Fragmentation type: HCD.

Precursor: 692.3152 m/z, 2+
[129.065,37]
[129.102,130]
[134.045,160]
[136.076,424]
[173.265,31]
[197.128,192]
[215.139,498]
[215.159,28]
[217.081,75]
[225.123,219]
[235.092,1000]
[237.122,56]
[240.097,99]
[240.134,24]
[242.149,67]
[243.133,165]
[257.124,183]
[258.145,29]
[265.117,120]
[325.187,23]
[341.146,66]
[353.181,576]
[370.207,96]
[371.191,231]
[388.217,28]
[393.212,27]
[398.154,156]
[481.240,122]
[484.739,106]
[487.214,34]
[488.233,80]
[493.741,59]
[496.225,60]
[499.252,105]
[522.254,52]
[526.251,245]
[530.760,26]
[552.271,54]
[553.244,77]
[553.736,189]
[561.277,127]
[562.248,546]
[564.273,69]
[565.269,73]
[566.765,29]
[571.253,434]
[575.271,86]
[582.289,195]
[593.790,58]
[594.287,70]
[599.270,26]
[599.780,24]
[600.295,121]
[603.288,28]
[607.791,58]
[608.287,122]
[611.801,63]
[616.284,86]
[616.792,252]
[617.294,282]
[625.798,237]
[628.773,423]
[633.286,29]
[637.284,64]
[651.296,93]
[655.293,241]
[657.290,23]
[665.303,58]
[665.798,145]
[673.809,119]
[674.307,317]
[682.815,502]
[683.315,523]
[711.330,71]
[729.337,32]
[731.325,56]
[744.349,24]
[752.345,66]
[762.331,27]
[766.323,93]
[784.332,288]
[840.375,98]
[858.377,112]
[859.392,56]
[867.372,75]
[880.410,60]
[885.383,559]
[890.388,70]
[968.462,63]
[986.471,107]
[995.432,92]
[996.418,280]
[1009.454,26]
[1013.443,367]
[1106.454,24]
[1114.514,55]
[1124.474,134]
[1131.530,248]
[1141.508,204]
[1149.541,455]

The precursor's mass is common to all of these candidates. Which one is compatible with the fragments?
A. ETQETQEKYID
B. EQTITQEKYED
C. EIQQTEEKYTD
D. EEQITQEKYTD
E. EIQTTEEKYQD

C, sequence EIQQTEEKYTD. The b and y ion matches total 2 for A, 3 for B, 21 for C, 13 for D and 7 for E.

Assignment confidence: 0.99
Annotation: y1 = 134.045, Imm-Y = 136.076, a2 = 215.139, y2-H2O = 217.081, b2-H2O = 225.123, y2 = 235.092, int YT-CO = 237.122, int EK-H2O = 240.134, int IQ = 242.149, b2 = 243.133, int QQ = 257.124, int EK = 258.145, int YT = 265.117, b3-H2O = 353.181, int IQQ = 370.207, b3 = 371.191, int KYT = 393.212, y3 = 398.154, b4-H2O = 481.240, b8-H2O^2 = 484.739, int QQTE = 487.214, int TEEK = 488.233, b8^2 = 493.741, b4 = 499.252, int EKYT = 522.254, y4 = 526.251, y9-H2O^2 = 562.248, b9-NH3^2 = 566.765, y9^2 = 571.253, b9^2 = 575.271, b5-H2O = 582.289, b5 = 600.295, b10-H2O^2 = 616.792, b10-H2O^2 isotope = 617.294, b10^2 = 625.798, y5-H2O = 637.284, y5 = 655.293, prec-H2O^2 = 683.315, b6-H2O = 711.330, b6 = 729.337, y6-H2O = 766.323, y6 = 784.332, b7-H2O = 840.375, b7 = 858.377, y7-H2O = 867.372, y7 = 885.383, b8-H2O = 968.462, b8 = 986.471, y8-H2O = 995.432, y8-NH3 = 996.418, y8 = 1013.443, y9-NH3 = 1124.474, b9-H2O = 1131.530, y9 = 1141.508, b9 = 1149.541